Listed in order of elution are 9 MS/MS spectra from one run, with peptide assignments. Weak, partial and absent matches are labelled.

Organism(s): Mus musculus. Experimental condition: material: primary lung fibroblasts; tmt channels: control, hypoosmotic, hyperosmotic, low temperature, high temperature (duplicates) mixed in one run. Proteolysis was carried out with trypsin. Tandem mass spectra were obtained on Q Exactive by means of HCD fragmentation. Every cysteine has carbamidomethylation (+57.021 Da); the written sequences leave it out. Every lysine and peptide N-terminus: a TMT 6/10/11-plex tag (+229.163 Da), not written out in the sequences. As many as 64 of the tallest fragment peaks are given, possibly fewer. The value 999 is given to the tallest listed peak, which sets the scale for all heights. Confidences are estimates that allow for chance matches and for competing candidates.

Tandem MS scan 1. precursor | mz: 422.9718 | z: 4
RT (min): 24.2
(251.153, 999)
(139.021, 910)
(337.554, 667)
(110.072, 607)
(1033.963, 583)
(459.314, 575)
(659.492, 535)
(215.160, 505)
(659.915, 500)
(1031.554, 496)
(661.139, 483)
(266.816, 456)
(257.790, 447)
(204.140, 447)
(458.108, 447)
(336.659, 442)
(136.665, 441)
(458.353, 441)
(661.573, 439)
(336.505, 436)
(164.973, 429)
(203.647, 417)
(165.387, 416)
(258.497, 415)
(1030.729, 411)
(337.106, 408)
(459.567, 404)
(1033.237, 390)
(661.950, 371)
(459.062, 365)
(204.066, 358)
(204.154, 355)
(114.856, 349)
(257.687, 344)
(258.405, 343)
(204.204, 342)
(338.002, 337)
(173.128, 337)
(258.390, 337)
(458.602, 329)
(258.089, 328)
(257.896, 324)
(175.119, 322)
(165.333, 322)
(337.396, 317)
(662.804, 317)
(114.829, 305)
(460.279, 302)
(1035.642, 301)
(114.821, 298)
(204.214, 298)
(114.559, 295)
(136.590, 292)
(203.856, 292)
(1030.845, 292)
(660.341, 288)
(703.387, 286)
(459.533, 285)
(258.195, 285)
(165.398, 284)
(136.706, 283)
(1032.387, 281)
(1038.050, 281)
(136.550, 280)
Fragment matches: no ion series assigned
Rank 1: no confident match
Measured neutral mass: 1687.858 Da

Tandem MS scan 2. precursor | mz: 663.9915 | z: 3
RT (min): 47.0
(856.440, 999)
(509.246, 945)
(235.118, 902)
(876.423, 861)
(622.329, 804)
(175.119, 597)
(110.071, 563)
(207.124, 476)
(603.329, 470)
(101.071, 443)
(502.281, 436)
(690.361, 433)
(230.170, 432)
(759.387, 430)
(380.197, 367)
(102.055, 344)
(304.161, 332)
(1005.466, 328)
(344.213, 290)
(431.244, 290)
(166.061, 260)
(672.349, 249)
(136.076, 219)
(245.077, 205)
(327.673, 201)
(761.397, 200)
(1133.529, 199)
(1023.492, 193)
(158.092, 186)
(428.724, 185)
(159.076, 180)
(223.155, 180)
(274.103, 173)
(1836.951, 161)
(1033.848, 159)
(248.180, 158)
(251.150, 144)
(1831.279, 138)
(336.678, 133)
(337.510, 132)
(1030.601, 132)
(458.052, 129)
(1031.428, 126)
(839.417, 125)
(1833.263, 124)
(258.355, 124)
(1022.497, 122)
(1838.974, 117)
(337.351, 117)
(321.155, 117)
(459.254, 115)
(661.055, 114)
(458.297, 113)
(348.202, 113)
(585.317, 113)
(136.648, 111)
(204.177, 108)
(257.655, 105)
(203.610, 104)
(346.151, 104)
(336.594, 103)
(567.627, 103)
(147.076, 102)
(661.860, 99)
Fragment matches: no ion series assigned
Rank 1: no confident match
Measured neutral mass: 1988.953 Da

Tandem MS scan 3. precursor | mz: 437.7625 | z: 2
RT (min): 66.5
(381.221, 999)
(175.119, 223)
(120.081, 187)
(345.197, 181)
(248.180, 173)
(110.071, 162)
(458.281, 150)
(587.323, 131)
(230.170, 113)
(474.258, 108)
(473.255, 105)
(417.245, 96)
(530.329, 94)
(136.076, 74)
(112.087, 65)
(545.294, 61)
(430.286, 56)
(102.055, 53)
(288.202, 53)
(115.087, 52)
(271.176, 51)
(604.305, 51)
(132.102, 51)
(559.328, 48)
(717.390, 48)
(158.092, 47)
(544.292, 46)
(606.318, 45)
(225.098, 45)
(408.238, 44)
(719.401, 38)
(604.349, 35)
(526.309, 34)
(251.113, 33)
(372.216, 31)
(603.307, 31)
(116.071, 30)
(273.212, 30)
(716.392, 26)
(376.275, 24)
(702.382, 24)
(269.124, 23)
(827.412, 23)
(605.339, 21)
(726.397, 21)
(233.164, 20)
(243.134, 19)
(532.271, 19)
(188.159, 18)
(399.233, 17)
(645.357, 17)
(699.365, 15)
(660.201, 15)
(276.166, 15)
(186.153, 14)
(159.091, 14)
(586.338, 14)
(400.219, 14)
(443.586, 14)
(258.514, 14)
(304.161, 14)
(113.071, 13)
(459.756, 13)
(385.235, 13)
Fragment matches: no ion series assigned
Rank 1: no peptide assigned
Measured neutral mass: 873.510 Da

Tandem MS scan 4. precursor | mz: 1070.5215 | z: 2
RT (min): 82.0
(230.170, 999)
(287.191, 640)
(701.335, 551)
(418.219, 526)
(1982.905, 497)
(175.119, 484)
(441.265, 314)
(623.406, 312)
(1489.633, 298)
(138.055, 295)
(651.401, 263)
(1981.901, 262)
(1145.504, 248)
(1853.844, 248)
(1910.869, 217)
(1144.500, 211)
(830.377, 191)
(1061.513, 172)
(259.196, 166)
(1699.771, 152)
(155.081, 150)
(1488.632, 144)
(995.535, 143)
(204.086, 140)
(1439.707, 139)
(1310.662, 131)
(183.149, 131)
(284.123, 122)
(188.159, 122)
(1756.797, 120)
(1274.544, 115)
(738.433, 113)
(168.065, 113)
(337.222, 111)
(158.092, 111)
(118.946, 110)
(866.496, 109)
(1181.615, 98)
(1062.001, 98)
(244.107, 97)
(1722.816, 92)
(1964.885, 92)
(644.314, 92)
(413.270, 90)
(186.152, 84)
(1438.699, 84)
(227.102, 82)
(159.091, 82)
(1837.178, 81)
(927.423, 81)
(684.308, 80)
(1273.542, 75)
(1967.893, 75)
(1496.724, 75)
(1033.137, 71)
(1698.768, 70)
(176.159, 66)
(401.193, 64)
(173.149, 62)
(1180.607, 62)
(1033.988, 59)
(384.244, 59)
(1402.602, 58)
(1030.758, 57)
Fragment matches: no ion series assigned
Rank 1: no confident match
Measured neutral mass: 2139.028 Da

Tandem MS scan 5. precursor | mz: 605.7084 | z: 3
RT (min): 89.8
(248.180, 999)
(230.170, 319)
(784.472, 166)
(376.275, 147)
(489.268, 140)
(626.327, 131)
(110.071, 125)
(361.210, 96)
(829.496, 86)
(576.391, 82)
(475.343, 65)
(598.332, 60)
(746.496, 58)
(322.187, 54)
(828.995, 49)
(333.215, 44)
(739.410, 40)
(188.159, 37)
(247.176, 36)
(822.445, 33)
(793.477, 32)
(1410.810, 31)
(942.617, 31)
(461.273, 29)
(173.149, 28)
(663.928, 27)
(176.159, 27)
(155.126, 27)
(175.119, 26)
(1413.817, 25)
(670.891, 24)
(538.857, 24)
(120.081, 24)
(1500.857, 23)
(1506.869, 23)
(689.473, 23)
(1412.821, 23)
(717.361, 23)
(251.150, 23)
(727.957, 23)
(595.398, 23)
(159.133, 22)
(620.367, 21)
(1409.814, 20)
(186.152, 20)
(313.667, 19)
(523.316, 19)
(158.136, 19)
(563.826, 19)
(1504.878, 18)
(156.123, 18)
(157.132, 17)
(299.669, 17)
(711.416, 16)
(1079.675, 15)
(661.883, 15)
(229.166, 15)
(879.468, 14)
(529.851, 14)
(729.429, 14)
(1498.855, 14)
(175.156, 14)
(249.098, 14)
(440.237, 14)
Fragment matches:
mz,ion
110.071,immonium H
230.170,whole tag
333.215,a1
361.210,b1
376.275,y1
529.851,y5-H2O++
538.857,y5++
711.416,b8-H2O++
727.957,y8++
739.410,b4
Rank 1: MHLQKEITK (confidence 25%) / MHQLKEITK (confidence 5%)
Measured neutral mass: 1814.103 Da

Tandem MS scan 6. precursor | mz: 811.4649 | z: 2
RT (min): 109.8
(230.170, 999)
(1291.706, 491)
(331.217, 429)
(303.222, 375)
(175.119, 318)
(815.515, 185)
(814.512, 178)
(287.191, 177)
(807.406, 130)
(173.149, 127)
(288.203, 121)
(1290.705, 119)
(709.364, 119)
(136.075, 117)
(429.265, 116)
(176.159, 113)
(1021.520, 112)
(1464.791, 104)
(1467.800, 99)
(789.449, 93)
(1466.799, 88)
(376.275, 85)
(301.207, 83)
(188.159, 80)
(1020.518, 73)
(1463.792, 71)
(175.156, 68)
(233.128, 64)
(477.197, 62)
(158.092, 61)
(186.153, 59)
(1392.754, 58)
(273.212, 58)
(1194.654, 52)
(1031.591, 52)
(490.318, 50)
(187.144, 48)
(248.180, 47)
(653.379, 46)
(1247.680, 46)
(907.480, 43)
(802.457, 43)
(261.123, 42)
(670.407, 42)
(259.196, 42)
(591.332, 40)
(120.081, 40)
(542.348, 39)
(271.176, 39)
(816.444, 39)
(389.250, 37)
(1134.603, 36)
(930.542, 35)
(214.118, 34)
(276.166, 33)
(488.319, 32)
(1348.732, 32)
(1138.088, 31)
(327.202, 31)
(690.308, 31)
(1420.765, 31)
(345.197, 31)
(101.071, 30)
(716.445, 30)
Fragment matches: no ion series assigned
Rank 1: unidentified
Measured neutral mass: 1620.915 Da

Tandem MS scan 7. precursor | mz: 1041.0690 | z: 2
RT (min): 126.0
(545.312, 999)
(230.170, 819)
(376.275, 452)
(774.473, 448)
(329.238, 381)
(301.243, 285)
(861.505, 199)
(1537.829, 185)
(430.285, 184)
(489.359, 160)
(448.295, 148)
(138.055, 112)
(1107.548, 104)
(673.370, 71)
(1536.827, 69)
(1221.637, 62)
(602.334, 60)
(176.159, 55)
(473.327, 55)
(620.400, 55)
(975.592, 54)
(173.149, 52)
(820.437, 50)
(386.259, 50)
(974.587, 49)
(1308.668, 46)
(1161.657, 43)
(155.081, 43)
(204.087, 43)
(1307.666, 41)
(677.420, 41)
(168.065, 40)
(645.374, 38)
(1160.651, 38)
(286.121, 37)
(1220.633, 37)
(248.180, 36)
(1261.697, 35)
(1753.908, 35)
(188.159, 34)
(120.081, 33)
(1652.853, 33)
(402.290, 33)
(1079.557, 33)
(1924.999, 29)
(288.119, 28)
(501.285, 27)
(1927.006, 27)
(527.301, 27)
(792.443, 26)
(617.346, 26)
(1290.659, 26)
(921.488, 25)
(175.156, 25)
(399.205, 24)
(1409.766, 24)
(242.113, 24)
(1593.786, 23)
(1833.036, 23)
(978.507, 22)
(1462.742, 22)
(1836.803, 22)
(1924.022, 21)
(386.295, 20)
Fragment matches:
mz,ion
120.081,immonium F
230.170,whole tag
527.301,b3-H2O
545.312,b3
645.374,a4
673.370,b4
792.443,a5
820.437,b5
1261.697,y9
1536.827,y11
Rank 1: ESVQFAQSNLTKDR (confidence 30%)
Measured neutral mass: 2080.123 Da

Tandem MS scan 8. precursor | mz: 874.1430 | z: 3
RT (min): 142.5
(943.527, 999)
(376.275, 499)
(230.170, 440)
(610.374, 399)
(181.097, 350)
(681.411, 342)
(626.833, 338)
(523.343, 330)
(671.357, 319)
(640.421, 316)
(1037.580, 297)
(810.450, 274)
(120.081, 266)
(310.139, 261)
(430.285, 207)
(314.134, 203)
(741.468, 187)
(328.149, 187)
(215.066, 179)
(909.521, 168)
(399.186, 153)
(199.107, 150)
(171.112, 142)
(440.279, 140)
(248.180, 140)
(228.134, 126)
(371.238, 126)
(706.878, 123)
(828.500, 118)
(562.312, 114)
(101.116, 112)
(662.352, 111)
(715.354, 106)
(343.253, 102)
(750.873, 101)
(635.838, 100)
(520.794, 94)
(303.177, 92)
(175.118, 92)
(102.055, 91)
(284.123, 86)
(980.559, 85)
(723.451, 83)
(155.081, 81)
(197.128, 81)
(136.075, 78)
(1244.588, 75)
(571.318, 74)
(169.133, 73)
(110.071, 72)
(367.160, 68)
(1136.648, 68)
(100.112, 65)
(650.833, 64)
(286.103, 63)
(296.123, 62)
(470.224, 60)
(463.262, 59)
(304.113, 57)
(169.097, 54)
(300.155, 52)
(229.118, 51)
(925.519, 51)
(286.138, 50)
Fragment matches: no ion series assigned
Rank 1: no reliable match
Measured neutral mass: 2619.407 Da

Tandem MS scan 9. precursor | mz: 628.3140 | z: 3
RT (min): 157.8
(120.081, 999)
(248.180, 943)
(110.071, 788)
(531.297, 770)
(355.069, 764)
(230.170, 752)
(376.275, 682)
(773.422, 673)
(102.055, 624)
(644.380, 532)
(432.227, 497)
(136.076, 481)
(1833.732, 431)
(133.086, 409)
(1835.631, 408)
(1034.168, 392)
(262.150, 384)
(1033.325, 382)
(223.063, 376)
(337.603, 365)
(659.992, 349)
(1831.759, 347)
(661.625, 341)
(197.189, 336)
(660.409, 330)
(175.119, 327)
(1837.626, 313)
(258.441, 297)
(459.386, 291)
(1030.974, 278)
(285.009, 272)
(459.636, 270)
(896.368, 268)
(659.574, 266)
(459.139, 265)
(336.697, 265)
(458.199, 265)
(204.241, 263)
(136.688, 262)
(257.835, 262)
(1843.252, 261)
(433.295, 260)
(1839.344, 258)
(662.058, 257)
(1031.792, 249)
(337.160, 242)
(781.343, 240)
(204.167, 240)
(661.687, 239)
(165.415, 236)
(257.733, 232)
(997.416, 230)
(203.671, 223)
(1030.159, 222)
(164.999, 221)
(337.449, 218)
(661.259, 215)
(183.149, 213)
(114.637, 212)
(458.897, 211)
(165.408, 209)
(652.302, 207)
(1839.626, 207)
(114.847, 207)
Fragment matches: no ion series assigned
Rank 1: unassigned
Measured neutral mass: 1881.920 Da